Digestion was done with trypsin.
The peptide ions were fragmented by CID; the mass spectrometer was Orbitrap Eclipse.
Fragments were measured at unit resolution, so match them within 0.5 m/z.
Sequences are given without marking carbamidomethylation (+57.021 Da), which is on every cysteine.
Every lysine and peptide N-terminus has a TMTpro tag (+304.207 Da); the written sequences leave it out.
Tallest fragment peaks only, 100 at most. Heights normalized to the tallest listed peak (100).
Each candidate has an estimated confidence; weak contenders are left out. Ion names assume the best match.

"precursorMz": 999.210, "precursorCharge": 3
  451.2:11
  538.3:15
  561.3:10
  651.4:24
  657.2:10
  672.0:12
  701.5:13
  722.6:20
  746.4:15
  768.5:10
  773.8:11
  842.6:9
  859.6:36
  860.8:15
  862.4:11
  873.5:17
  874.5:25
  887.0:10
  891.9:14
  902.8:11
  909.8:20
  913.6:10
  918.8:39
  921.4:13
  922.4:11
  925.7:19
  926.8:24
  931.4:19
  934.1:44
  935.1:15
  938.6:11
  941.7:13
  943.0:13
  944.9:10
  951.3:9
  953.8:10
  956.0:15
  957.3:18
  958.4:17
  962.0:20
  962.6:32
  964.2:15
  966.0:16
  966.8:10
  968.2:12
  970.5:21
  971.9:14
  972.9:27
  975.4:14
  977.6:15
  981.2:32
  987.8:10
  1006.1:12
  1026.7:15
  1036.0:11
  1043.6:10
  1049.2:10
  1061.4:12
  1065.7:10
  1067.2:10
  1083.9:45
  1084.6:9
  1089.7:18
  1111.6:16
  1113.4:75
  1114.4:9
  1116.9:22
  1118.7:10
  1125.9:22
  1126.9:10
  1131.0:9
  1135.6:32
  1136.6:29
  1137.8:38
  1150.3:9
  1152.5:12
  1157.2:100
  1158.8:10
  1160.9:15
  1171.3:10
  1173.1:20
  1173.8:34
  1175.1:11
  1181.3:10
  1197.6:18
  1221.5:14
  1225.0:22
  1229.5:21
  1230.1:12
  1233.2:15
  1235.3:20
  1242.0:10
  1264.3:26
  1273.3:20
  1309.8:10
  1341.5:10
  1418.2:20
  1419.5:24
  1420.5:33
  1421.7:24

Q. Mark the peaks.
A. y2 (538.3), y3 (651.4), y4 (722.6), y5 (859.6), y7 (1043.6), y19(2+) (1125.9), b2 (561.3), b4 (746.4), b5 (874.5), b8 (1135.6), b19(2+) (1137.8), b20(2+) (1173.1), y5-17 (842.6), y7-17 (1026.7), b6 or y15(2+) (931.4), b22(2+) or y22-18(2+) (1273.3), y5 13C (860.8), b8 13C (1136.6)

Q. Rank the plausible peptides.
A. QQNAQGGFSSTQDTVVALHALSK
ID confidence: 0.99

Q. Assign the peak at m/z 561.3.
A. m/z 561.3, ion b2, the first 2 residues (QQ), charge 1+.

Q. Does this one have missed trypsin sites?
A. None were missed.

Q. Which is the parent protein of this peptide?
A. Alpha-2-macroglobulin (A2M, P01023), residues 1241 to 1263.

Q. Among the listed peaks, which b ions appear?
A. b2, b4, b5, b8, b19 and b20.